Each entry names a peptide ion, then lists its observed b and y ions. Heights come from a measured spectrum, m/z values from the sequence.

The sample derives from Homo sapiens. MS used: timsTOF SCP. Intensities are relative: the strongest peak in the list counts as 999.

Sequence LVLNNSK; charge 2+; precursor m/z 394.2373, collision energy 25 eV
213.16; 369 "b2",
348.19; 799 "y3",
462.23; 845 "y4",
575.31; 815 "y5",
674.38; 999 "y6"

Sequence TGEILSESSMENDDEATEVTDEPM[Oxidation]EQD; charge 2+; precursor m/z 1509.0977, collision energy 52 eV
262.10; 852 "y2",
391.15; 999 "y3",
401.20; 678 "b4",
514.29; 692 "b5",
635.23; 482 "y5",
730.36; 440 "b7",
764.28; 245 "y6",
817.39; 147 "b8",
879.30; 154 "y7",
980.35; 552 "y8"

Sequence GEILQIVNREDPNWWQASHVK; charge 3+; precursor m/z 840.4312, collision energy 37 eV
300.16; 633 "b3",
413.24; 627 "b4",
470.27; 424 "y4",
541.30; 353 "b5",
626.81; 999 "y10^2+",
634.34; 699 "b11^2+",
654.38; 457 "b6",
669.37; 516 "y6",
684.33; 189 "y11^2+",
753.45; 477 "b7",
855.45; 268 "y7",
933.46; 588 "y15^2+",
989.99; 157 "b16^2+",
1054.03; 202 "y17^2+",
1110.57; 588 "y18^2+",
1267.66; 320 "b11"

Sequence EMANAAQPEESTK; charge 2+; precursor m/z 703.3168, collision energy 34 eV
335.19; 479 "y3",
446.17; 406 "b4",
464.24; 390 "y4",
517.21; 354 "b5",
588.24; 245 "b6",
690.33; 999 "y6",
716.30; 323 "b7",
818.39; 473 "y7",
889.43; 328 "y8",
960.46; 479 "y9",
1074.51; 291 "y10"

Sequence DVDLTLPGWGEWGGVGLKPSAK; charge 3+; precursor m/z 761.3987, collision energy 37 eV
330.13; 561 "b3",
402.23; 850 "y4",
443.21; 464 "b4",
530.33; 186 "y5",
544.26; 379 "b5",
643.35; 539 "y13^2+",
657.35; 282 "b6",
700.44; 286 "y7",
736.39; 193 "y14^2+",
754.40; 271 "b7",
764.90; 509 "y15^2+",
799.50; 305 "y8",
813.43; 999 "y16^2+",
869.97; 683 "y17^2+",
913.55; 152 "y10",
920.49; 290 "y18^2+",
977.03; 182 "y19^2+",
997.50; 227 "b9",
1034.55; 241 "y20^2+",
1099.63; 78 "y11"

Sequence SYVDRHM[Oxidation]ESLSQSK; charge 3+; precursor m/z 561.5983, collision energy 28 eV
251.10; 500 "b2",
379.68; 716 "b6^2+",
449.24; 472 "y4",
453.20; 162 "b7^2+",
517.72; 513 "b8^2+",
531.75; 918 "y9^2+",
561.24; 790 "b9^2+",
562.32; 472 "y5",
609.80; 851 "y10^2+",
621.30; 446 "b5",
649.35; 695 "y6",
667.31; 682 "y11^2+",
716.85; 999 "y12^2+",
725.33; 756 "b12^2+",
758.36; 331 "b6",
778.39; 446 "y7"

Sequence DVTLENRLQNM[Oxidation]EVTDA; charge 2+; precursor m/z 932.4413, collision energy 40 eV
306.13; 522 "y3",
316.15; 477 "b3",
405.20; 411 "y4",
429.23; 827 "b4",
534.24; 999 "y5",
558.28; 380 "b5",
672.32; 96 "b6",
681.28; 380 "y6",
795.32; 558 "y7",
828.42; 522 "b7",
923.38; 157 "y8",
941.51; 233 "b8",
1069.56; 208 "b9",
1192.56; 213 "y10",
1330.64; 198 "b11",
1435.65; 401 "y12",
1459.68; 299 "b12"

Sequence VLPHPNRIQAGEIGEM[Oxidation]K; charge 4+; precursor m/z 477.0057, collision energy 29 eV
294.15; 698 "y2",
310.21; 595 "b3",
447.27; 634 "b4",
480.21; 999 "y4",
593.30; 491 "y5",
656.86; 809 "b12^2+",
729.87; 674 "y13^2+",
798.40; 761 "y14^2+"

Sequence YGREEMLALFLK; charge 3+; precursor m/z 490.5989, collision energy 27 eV
260.20; 544 "y2",
377.19; 365 "b3",
407.27; 517 "y3",
506.24; 337 "b4",
520.35; 556 "y4",
591.39; 522 "y5",
635.28; 471 "b5",
653.86; 999 "y11^2+",
704.47; 399 "y6",
766.32; 500 "b6",
835.51; 494 "y7",
879.40; 275 "b7",
950.44; 382 "b8"

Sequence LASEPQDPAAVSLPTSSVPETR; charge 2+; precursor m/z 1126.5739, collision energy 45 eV
405.21; 901 "y3",
502.26; 793 "y4",
601.33; 793 "y5",
688.36; 956 "y6",
741.34; 771 "b7",
909.43; 695 "b9",
973.49; 956 "y9",
1079.54; 130 "b11",
1086.58; 999 "y10",
1173.61; 195 "y11",
1272.68; 532 "y12"

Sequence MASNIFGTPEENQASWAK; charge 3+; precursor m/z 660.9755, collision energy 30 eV
404.16; 549 "b4",
491.26; 567 "y4",
517.24; 423 "b5",
562.30; 504 "y5",
580.27; 747 "y10^2+",
630.80; 999 "y11^2+",
664.31; 270 "b6",
690.36; 639 "y6",
804.40; 198 "y7",
919.43; 774 "b9",
933.44; 783 "y8",
1048.48; 81 "b10",
1062.49; 342 "y9",
1317.61; 81 "y12"